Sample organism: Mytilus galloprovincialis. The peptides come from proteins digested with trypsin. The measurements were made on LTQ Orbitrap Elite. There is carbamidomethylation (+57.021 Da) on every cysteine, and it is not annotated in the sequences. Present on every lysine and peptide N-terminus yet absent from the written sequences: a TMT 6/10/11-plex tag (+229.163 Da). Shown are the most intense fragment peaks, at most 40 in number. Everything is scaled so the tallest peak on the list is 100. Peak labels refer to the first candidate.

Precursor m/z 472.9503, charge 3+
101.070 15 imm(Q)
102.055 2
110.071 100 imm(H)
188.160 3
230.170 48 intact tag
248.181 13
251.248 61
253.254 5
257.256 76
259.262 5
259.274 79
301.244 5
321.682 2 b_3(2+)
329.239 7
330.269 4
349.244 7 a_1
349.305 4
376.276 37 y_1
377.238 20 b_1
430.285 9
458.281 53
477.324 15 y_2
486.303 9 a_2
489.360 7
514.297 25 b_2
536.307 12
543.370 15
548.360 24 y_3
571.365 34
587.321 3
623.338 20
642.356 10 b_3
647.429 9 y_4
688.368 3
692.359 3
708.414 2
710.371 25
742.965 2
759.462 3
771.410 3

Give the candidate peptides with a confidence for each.
* FHQQVATK: very strong

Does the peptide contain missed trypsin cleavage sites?
Zero.

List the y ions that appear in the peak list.
y1, y2, y3 and y4.

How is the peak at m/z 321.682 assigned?
The ion b_3(2+) accounts for m/z 321.682: the first 3 residues (FHQ), charge 2+.